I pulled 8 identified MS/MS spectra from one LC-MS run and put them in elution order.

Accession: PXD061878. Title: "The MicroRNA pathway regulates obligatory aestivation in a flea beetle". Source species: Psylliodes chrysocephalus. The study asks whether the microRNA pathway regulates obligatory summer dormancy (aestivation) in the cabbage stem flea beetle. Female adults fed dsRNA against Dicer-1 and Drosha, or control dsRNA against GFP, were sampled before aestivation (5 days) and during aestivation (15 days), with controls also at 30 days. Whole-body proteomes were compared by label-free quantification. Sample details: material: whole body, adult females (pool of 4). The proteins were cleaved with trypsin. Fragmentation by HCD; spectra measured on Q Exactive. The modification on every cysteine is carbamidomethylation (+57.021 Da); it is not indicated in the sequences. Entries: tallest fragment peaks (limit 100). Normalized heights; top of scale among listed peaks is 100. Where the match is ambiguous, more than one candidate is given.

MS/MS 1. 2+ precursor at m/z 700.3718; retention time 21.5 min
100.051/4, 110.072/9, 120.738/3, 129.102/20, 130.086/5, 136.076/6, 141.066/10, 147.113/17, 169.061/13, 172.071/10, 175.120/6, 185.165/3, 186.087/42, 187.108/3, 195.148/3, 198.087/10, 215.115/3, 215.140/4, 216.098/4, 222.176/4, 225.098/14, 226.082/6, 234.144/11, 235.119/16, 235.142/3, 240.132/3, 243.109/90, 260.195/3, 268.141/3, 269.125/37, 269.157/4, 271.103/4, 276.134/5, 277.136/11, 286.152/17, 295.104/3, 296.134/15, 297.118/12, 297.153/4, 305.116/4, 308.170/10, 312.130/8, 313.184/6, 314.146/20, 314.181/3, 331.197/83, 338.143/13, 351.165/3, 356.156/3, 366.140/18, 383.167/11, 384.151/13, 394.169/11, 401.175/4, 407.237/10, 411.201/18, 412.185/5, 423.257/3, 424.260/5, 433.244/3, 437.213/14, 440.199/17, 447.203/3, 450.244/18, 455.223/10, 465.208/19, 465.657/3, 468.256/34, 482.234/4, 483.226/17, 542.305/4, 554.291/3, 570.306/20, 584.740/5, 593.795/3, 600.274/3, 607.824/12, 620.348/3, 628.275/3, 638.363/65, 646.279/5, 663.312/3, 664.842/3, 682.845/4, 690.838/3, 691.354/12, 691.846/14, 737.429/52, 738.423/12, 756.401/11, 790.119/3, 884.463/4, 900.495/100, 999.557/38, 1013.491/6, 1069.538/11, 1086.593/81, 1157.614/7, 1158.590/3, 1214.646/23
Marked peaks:
* 147.113 = y1
* 234.144 = y2
* 331.197 = y3
* 468.256 = y4
* 638.363 = y6
* 737.429 = y7
* 900.495 = y8
* 999.557 = y9
* 1086.593 = y10
* 1157.614 = y11
* 1214.646 = y12
* 607.824 = y12++
* 664.842 = y13++
* 186.087 = b2
* 243.109 = b3
* 314.146 = b4
* 401.175 = b5
* 663.312 = b7
* 1069.538 = b11
* 129.102 = y1-H2O
* 130.086 = y1-NH3
* 313.184 = y3-H2O
* 450.244 = y4-H2O
* 620.348 = y6-H2O
* 570.306 = y11-H2O++
* 169.061 = b2-NH3
* 225.098 = b3-H2O
* 226.082 = b3-NH3
* 296.134 = b4-H2O
* 297.118 = b4-NH3
* 383.167 = b5-H2O
* 384.151 = b5-NH3
* 482.234 = b6-H2O
* 483.226 = b6-NH3
* 646.279 = b7-NH3
* 215.115 = a3
* 286.152 = a4
* 691.354 = p-H2O++
* 691.846 = p-NH3++
* 172.071 = internal-NG
* 187.108 = internal-SV
* 198.087 = internal-GAS-H2O
* 216.098 = internal-GAS
* 235.119 = internal-HP
* 308.170 = internal-GIH
* 407.237 = internal-VGIH
* 433.244 = internal-YVGI
* 110.072 = Imm-H
* 136.076 = Imm-Y
Peptide matches:
1) ANGASVYVGIHPSK (99%)
PTMs: none
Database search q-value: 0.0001
Measured neutral mass: 1398.729 Da

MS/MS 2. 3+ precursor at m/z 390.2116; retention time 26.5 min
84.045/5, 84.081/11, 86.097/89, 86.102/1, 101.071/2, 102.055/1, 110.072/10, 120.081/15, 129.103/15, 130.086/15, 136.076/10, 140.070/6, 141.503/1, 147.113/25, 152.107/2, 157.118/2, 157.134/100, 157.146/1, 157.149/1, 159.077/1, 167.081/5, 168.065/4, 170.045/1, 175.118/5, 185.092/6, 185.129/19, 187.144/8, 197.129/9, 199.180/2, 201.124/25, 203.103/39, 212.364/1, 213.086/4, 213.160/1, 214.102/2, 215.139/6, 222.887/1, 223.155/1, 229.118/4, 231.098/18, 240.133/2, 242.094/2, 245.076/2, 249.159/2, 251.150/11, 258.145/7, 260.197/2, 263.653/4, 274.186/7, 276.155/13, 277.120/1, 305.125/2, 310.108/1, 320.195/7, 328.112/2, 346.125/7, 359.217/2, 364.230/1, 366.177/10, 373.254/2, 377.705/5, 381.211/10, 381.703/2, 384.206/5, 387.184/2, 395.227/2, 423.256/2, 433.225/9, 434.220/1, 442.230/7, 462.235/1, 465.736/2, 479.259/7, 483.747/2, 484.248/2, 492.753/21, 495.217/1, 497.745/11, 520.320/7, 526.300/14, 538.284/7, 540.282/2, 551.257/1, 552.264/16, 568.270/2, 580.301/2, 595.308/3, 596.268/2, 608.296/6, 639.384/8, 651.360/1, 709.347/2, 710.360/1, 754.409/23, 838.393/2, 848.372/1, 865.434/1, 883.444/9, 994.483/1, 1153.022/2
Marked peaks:
* 147.113 = y1
* 276.155 = y2
* 526.300 = y4
* 263.653 = y4++
* 639.384 = y5
* 320.195 = y5++
* 754.409 = y6
* 377.705 = y6++
* 883.444 = y7
* 442.230 = y7++
* 492.753 = y8++
* 185.129 = b2
* 129.103 = y1-H2O
* 130.086 = y1-NH3
* 258.145 = y2-H2O
* 865.434 = y7-H2O
* 433.225 = y7-H2O++
* 483.747 = y8-H2O++
* 157.134 = a2
* 384.206 = p-H2O+++
* 187.144 = internal-LT-CO
* 197.129 = internal-LT-H2O
* 201.124 = internal-DL-CO
* 203.103 = internal-TE-CO
* 213.086 = internal-TE-H2O
* 215.139 = internal-LT
* 223.155 = internal-LH-CO
* 229.118 = internal-DL
* 231.098 = internal-TE
* 245.076 = internal-ED
* 251.150 = internal-LH
* 328.112 = internal-TED-H2O
* 346.125 = internal-TED
* 366.177 = internal-DLH
* 479.259 = internal-DLHL
* 495.217 = internal-EDLH
* 84.045 = Imm-E-H2O
* 84.081 = Imm-K-NH3
* 86.097 = Imm-L/I
* 102.055 = Imm-E
* 110.072 = Imm-H
Peptide matches:
1) ALTEDLHLEK (99%)
PTMs: none
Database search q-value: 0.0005
Measured neutral mass: 1167.613 Da

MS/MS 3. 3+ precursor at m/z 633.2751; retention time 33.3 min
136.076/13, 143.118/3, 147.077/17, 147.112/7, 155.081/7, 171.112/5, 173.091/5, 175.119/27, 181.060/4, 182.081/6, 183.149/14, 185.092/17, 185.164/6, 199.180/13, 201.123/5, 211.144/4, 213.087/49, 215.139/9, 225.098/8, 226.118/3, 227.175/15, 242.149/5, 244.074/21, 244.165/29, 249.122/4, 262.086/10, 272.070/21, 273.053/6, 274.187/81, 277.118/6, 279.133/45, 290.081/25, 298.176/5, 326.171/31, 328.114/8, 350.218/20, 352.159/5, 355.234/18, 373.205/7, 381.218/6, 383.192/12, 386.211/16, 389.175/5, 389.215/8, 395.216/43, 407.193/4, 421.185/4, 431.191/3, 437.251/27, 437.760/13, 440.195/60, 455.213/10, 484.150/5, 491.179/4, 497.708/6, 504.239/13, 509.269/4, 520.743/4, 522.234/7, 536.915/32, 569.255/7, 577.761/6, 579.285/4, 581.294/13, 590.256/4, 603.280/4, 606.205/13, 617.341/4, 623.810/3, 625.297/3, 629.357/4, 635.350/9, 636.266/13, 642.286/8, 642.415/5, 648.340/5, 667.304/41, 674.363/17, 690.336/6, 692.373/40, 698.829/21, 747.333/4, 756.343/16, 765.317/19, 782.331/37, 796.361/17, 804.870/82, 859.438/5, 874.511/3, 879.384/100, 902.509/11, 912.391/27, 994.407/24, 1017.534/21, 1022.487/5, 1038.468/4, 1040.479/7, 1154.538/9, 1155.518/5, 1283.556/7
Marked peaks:
* 175.119 = y1
* 421.185 = y3
* 522.234 = y4
* 765.317 = y6
* 912.391 = y7
* 1040.479 = y8
* 520.743 = y8++
* 1154.538 = y9
* 577.761 = y9++
* 1283.556 = y10
* 642.286 = y10++
* 698.829 = y11++
* 756.343 = y12++
* 804.870 = y13++
* 536.915 = y13+++
* 590.256 = y14+++
* 290.081 = b2
* 569.255 = y9-NH3++
* 747.333 = y12-H2O++
* 796.361 = y13-NH3++
* 272.070 = b2-H2O
* 484.150 = b4-H2O
* 262.086 = a2
* 326.171 = internal-PDI
* 455.213 = internal-PDIE
Peptide matches:
1) ECPDIENKFENTMDR (99%)
PTMs: only the fixed ones
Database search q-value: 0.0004
Measured neutral mass: 1896.803 Da

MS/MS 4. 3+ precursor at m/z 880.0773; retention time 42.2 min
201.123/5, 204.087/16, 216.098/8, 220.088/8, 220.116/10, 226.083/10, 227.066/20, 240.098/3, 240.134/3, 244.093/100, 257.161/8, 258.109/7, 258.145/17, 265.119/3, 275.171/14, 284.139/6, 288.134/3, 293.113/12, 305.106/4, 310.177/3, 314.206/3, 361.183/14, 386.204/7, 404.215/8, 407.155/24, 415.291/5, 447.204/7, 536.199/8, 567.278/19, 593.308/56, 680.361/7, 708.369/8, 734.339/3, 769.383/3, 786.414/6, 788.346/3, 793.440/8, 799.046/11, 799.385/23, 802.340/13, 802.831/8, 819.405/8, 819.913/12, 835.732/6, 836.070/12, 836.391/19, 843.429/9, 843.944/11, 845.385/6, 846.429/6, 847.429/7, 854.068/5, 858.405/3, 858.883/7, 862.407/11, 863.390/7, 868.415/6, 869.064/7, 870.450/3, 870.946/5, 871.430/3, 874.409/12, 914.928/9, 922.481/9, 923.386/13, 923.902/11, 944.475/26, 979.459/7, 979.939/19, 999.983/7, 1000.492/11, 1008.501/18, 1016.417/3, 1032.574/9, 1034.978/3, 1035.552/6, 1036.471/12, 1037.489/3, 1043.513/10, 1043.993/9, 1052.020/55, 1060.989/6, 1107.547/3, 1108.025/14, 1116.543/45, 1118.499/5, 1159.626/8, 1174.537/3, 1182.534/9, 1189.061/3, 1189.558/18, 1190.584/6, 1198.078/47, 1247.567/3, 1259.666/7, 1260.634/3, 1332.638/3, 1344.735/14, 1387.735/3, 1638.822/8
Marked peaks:
* 275.171 = y2
* 404.215 = y3
* 567.278 = y4
* 284.139 = y4++
* 680.361 = y5
* 793.440 = y6
* 922.481 = y7
* 786.414 = y12++
* 843.429 = y13++
* 944.475 = y15++
* 1008.501 = y16++
* 1052.020 = y17++
* 1116.543 = y18++
* 1198.078 = y19++
* 799.046 = y19+++
* 244.093 = b2
* 407.155 = b3
* 536.199 = b4
* 802.340 = b13++
* 858.883 = b14++
* 923.386 = b15++
* 979.939 = b16++
* 1036.471 = b17++
* 1182.534 = b19++
* 257.161 = y2-H2O
* 258.145 = y2-NH3
* 386.204 = y3-H2O
* 870.450 = y14-NH3++
* 999.983 = y16-NH3++
* 1043.513 = y17-NH3++
* 1107.547 = y18-H2O++
* 1108.025 = y18-NH3++
* 1189.061 = y19-H2O++
* 1189.558 = y19-NH3++
* 226.083 = b2-H2O
* 227.066 = b2-NH3
* 216.098 = a2
* 874.409 = p-NH3+++
* 240.098 = internal-EQ-H2O
* 258.109 = internal-EQ
* 265.119 = internal-YE-CO
* 293.113 = internal-YE
* 799.385 = y19+++ M+1
* 870.946 = y14-NH3++ M+1
* 1000.492 = y16-NH3++ M+1
Peptide matches:
1) DQYESQMANNRHEIELLYEQK (99%)
PTMs: none
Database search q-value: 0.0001
Measured neutral mass: 2637.210 Da

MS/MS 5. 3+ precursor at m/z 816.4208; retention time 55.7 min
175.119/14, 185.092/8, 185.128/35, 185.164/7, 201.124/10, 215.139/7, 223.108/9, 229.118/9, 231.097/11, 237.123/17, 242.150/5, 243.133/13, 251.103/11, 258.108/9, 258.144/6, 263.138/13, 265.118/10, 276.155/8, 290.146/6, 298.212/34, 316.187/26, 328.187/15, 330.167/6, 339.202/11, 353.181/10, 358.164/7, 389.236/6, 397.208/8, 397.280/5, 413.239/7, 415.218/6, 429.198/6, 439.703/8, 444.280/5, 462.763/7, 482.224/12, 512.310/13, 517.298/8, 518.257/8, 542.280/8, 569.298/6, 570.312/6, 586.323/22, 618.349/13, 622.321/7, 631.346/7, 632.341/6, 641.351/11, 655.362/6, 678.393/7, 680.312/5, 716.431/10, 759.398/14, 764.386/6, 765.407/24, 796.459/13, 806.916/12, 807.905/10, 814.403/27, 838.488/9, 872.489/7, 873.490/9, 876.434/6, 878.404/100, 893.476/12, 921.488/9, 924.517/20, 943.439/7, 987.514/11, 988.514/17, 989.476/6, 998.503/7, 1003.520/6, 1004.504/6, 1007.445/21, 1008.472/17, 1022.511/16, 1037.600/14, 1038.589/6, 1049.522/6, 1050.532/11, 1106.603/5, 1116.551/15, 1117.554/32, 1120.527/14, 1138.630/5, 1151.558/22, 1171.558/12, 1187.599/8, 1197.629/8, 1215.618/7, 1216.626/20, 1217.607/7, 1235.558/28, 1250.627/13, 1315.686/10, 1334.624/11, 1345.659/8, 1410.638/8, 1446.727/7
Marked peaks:
* 276.155 = y2
* 389.236 = y3
* 517.298 = y4
* 618.349 = y5
* 765.407 = y6
* 893.476 = y7
* 1022.511 = y8
* 1151.558 = y9
* 1250.627 = y10
* 1410.638 = y11
* 1116.551 = y18++
* 586.323 = b5
* 796.459 = b7
* 924.517 = b8
* 462.763 = b8++
* 1037.600 = b9
* 1197.629 = b10
* 258.144 = y2-H2O
* 876.434 = y7-NH3
* 1004.504 = y8-H2O
* 569.298 = b5-NH3
* 330.167 = internal-SIE
* 339.202 = internal-QPL
* 358.164 = internal-VEE
Peptide matches:
1) KSIEQPLQLCVEEQFTQIEK (99%)
PTMs: only the fixed ones
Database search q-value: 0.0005
Measured neutral mass: 2446.241 Da

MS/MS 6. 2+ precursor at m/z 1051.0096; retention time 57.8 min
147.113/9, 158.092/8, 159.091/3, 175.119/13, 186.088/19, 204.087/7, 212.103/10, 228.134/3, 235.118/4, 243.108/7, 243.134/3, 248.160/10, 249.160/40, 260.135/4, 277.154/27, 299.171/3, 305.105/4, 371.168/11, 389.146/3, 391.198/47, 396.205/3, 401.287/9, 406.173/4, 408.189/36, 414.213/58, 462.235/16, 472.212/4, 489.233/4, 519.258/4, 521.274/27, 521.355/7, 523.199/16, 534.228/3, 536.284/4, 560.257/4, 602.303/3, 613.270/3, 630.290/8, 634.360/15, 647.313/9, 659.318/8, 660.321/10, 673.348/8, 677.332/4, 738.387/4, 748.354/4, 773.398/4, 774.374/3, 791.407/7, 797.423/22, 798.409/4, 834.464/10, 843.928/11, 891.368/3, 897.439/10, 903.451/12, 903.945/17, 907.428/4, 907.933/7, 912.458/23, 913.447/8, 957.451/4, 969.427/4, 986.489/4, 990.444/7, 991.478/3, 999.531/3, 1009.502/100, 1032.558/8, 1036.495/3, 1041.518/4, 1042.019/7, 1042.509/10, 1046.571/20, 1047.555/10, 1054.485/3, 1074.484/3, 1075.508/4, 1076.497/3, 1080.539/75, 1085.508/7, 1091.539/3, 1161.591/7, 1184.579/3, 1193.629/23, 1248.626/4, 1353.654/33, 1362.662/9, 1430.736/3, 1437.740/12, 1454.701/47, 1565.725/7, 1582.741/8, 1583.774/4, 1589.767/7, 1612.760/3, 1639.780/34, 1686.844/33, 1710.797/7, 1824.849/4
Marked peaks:
* 147.113 = y1
* 248.160 = y2
* 408.189 = y3
* 521.274 = y4
* 634.360 = y5
* 797.423 = y6
* 912.458 = y7
* 1009.502 = y8
* 1080.539 = y9
* 1193.629 = y10
* 1353.654 = y11
* 677.332 = y11++
* 1454.701 = y12
* 1639.780 = y14
* 1824.849 = y16
* 277.154 = b2
* 391.198 = b3
* 462.235 = b4
* 519.258 = b5
* 647.313 = b6
* 748.354 = b7
* 1565.725 = y13-NH3
* 630.290 = b6-NH3
* 891.368 = b8-NH3
* 249.160 = a2
* 158.092 = internal-NA-CO
* 186.088 = internal-NA
* 228.134 = internal-IN
* 243.108 = internal-NAG
* 299.171 = internal-INA
* 371.168 = internal-NAGQ
* 489.233 = internal-PDYL
Peptide matches:
1) YINAGQTCIAPDYLLCTK (99%)
PTMs: only the fixed ones
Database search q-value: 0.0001
Measured neutral mass: 2100.005 Da

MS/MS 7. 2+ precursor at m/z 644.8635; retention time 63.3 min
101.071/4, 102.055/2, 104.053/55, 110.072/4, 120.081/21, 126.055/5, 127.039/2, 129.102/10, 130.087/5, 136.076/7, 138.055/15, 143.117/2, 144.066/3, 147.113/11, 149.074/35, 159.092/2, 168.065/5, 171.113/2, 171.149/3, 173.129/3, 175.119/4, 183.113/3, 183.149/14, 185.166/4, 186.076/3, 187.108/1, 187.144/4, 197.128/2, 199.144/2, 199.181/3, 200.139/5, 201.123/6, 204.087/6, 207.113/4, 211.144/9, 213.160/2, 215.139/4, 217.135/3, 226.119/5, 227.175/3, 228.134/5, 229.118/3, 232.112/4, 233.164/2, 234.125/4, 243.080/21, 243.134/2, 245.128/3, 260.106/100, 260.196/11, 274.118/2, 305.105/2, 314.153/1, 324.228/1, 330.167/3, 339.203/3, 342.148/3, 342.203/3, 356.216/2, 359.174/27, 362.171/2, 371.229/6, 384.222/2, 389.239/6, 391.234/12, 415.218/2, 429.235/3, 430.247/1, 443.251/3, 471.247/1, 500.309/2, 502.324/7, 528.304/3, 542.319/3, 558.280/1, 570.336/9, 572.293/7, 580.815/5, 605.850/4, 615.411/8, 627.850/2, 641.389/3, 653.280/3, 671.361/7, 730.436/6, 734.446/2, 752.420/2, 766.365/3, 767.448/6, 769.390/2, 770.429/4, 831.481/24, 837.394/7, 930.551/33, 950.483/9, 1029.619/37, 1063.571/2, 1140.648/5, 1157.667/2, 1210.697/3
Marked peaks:
* 147.113 = y1
* 260.196 = y2
* 389.239 = y3
* 502.324 = y4
* 615.411 = y5
* 730.436 = y6
* 831.481 = y7
* 930.551 = y8
* 1029.619 = y9
* 1157.667 = y10
* 260.106 = b2
* 359.174 = b3
* 129.102 = y1-H2O
* 130.087 = y1-NH3
* 371.229 = y3-H2O
* 1140.648 = y10-NH3
* 570.336 = y10-H2O++
* 243.080 = b2-NH3
* 342.148 = b3-NH3
* 769.390 = b7-H2O
* 232.112 = a2
* 171.149 = internal-VV-CO
* 173.129 = internal-VT-CO
* 183.113 = internal-VT-H2O
* 199.144 = internal-VV
* 199.181 = internal-LL-CO
* 200.139 = internal-QV-CO
* 201.123 = internal-VT
* 215.139 = internal-LE-CO
* 227.175 = internal-LL
* 228.134 = internal-QV
* 229.118 = internal-DL
* 243.134 = internal-LE
* 330.167 = internal-TDL
* 342.203 = internal-DLL
* 356.216 = internal-LLE
* 415.218 = internal-VVTD
* 429.235 = internal-VTDL
* 443.251 = internal-TDLL
* 471.247 = internal-DLLE
* 101.071 = Imm-Q
* 102.055 = Imm-E
* 104.053 = Imm-M
Peptide matches:
1) MQVVTDLLEIK (99%)
PTMs: none
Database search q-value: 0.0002
Measured neutral mass: 1287.712 Da

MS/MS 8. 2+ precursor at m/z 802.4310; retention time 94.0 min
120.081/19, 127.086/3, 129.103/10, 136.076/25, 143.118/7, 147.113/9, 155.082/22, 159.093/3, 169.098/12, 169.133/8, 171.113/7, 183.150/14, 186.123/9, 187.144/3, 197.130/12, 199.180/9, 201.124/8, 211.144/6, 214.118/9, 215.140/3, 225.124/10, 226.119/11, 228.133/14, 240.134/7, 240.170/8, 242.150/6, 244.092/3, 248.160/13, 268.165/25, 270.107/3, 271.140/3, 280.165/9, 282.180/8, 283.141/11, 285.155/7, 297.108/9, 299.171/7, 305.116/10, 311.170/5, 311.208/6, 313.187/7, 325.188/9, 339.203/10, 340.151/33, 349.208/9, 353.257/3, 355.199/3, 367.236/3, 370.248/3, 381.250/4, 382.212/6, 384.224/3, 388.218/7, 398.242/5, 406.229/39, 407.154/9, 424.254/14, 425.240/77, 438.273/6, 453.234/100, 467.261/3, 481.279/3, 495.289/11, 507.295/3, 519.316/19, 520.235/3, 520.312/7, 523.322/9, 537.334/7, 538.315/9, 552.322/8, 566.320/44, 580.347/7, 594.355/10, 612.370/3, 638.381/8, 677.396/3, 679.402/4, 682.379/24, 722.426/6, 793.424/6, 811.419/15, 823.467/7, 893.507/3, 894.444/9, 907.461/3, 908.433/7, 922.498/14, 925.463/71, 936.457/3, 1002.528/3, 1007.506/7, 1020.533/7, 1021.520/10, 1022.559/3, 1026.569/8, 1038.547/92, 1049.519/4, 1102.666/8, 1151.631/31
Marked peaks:
* 147.113 = y1
* 248.160 = y2
* 349.208 = y3
* 406.229 = y4
* 519.316 = y5
* 682.379 = y6
* 811.419 = y7
* 925.463 = y8
* 1038.547 = y9
* 1151.631 = y10
* 225.124 = b2
* 340.151 = b3
* 453.234 = b4
* 566.320 = b5
* 679.402 = b6
* 129.103 = y1-H2O
* 388.218 = y4-H2O
* 908.433 = y8-NH3
* 1020.533 = y9-H2O
* 1021.520 = y9-NH3
* 197.130 = a2
* 425.240 = a4
* 793.424 = p-H2O++
* 143.118 = internal-LG-CO
* 171.113 = internal-LG
* 228.133 = internal-LN
* 244.092 = internal-NE
* 407.154 = internal-NEY
* 136.076 = Imm-Y
Peptide matches:
1) [-17.0265]-QLDLLLNEYLGTTK (99%)
PTMs: cyclisation to pyroglutamate on the N-terminus
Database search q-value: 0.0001
Measured neutral mass: 1602.847 Da